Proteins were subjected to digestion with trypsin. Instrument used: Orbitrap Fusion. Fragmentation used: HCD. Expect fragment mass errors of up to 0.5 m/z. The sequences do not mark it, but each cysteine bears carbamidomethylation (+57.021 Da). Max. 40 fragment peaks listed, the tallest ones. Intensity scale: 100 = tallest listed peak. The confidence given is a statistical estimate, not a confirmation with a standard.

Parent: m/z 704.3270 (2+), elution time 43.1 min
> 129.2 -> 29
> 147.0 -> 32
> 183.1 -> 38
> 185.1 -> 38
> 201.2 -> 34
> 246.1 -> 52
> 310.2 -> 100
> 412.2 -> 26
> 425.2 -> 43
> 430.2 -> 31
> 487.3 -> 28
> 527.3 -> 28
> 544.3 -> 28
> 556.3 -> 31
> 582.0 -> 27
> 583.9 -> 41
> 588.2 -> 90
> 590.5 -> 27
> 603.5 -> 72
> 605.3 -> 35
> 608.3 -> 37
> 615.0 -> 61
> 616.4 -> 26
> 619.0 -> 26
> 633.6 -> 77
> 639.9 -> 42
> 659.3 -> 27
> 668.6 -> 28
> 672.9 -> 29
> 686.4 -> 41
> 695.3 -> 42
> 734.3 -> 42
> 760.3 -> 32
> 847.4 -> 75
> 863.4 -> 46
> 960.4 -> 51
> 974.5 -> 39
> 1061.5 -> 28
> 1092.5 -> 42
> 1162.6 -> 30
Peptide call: MNTTLSTAYN[+0.9840]YK
Conf.: 99%
Competing matches: nothing close
Modifications: deamidation on N10 | Molecular formula: C61H94N14O22S | Precursor error: +0.5 ppm | Matched intensity: 43% | Cleavages seen: 10 of 11 | Neutral mass: 1406.639 Da
Fragment assignments: y(2) (310.2), y(4) (588.2), y(7) (847.4), b(2) (246.1), y(8) (960.4), y(3) (425.2), parent-H2O++ (695.3), y(6) (760.3), y(1) (147.0), b(4)-H2O (430.2), y(10) (1162.6), y(1)-H2O (129.2), y(9) (1061.5), b(5)-NH3 (544.3), y(5) (659.3), y(10)++ (582.0)